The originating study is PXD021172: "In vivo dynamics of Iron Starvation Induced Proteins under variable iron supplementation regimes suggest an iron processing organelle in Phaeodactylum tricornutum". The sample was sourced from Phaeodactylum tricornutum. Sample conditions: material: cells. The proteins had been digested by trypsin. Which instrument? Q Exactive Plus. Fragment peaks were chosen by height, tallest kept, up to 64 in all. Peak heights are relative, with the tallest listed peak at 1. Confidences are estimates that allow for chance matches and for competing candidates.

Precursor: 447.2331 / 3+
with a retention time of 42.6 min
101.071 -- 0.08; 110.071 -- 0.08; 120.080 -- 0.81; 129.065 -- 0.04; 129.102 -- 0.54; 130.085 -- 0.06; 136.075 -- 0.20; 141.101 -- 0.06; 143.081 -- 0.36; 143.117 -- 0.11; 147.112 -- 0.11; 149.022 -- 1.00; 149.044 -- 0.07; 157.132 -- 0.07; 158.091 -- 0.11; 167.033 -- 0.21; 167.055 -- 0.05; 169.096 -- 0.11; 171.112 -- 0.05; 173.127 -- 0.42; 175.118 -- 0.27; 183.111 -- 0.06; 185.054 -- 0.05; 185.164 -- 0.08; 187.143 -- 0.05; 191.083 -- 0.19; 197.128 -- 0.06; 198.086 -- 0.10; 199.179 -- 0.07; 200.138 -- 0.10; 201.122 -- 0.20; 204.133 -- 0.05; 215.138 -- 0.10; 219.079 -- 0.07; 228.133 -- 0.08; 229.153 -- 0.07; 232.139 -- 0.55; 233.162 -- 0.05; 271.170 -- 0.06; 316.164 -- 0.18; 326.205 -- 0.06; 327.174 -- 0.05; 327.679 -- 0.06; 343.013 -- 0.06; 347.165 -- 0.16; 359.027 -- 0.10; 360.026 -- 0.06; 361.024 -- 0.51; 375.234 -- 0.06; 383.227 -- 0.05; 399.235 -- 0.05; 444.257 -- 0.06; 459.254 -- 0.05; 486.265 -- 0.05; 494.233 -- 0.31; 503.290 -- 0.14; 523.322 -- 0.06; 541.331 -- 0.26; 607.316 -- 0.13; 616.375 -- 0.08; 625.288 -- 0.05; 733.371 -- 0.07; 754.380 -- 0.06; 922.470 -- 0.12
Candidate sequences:
1. SMAKPAFLFDGR: 0.99
Mods: none; Chemical formula: C61H94N16O16S; Monoisotopic mass: 1338.6754 Da; Precursor mass error: +1.5 ppm; Matched intensity: 32%; Bond coverage: 8 of 11; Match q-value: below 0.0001; Source protein: UDP-glucose 6-dehydrogenase (PTTT1_LOCUS43523, A0A8J9SGH1); Location: 404-415; Protein's organism: Phaeodactylum tricornutum; Precursor neutral mass: 1338.677 Da
Peak assignments:
101.071 -- 0.08 ?; 110.071 -- 0.08 ?; 120.080 -- 0.81 imm F; 129.065 -- 0.04 ?; 129.102 -- 0.54 ?; 130.085 -- 0.06 ?; 136.075 -- 0.20 ?; 141.101 -- 0.06 ?; 143.081 -- 0.36 ?; 143.117 -- 0.11 ?; 147.112 -- 0.11 ?; 149.022 -- 1.00 ?; 149.044 -- 0.07 ?; 157.132 -- 0.07 ?; 158.091 -- 0.11 y1-NH3; 167.033 -- 0.21 ?; 167.055 -- 0.05 ?; 169.096 -- 0.11 ?; 171.112 -- 0.05 ?; 173.127 -- 0.42 ?; 175.118 -- 0.27 y1; 183.111 -- 0.06 ?; 185.054 -- 0.05 ?; 185.164 -- 0.08 ?; 187.143 -- 0.05 ?; 191.083 -- 0.19 a2; 197.128 -- 0.06 ?; 198.086 -- 0.10 ?; 199.179 -- 0.07 ?; 200.138 -- 0.10 ?; 201.122 -- 0.20 ?; 204.133 -- 0.05 ?; 215.138 -- 0.10 ?; 219.079 -- 0.07 b2; 228.133 -- 0.08 ?; 229.153 -- 0.07 ?; 232.139 -- 0.55 y2; 233.162 -- 0.05 ?; 271.170 -- 0.06 ?; 316.164 -- 0.18 int PAF; 326.205 -- 0.06 ?; 327.174 -- 0.05 ?; 327.679 -- 0.06 ?; 343.013 -- 0.06 ?; 347.165 -- 0.16 y3; 359.027 -- 0.10 ?; 360.026 -- 0.06 ?; 361.024 -- 0.51 ?; 375.234 -- 0.06 ?; 383.227 -- 0.05 ?; 399.235 -- 0.05 ?; 444.257 -- 0.06 int KPAF; 459.254 -- 0.05 ?; 486.265 -- 0.05 ?; 494.233 -- 0.31 y4; 503.290 -- 0.14 ?; 523.322 -- 0.06 ?; 541.331 -- 0.26 ?; 607.316 -- 0.13 y5; 616.375 -- 0.08 ?; 625.288 -- 0.05 ?; 733.371 -- 0.07 b7; 754.380 -- 0.06 y6; 922.470 -- 0.12 y8